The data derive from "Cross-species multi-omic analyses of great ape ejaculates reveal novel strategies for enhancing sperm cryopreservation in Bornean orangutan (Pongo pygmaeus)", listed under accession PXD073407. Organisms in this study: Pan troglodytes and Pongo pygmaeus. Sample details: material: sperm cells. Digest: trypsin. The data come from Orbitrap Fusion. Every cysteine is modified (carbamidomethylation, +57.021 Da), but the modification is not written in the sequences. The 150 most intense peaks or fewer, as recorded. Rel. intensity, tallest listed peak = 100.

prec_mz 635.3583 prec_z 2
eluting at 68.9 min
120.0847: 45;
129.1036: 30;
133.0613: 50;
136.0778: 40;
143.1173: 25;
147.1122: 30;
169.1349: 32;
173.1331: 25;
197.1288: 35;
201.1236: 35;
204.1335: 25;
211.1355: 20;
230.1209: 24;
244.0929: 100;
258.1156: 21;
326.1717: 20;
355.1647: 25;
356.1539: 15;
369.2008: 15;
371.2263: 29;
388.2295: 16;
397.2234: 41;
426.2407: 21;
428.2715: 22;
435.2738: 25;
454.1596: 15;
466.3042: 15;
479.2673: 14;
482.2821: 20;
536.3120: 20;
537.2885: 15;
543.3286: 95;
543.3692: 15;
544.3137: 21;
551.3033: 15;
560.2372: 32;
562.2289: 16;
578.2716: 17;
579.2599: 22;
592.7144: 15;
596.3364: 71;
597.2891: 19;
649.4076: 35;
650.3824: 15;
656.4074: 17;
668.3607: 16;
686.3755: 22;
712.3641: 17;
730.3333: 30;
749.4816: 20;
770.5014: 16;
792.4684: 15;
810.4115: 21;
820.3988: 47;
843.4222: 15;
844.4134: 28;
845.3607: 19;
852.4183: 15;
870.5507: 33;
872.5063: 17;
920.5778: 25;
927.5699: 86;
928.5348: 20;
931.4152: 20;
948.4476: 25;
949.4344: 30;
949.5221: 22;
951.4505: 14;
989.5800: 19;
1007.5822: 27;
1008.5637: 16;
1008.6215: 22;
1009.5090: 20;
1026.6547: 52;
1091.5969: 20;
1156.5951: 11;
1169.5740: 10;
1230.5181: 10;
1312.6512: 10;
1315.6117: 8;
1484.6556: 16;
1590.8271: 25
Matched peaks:
- y1-H2O, 129.1036
- y1, 147.1122
- b2, 244.0929
- internal VGTL, 371.2263
- internal PLW, 397.2234
- y4, 543.3286
- b6-NH3, 597.2891
- y5, 656.4074
- y7, 870.5507
- y8, 927.5699
- y9-H2O, 1008.6215
- y9, 1026.6547
Proposed sequence: DQVGTLLPLWK [very strong]
Formula: C60H96N14O16 | Precursor mass error: -8.5 ppm | Share of listed intensity explained: 26%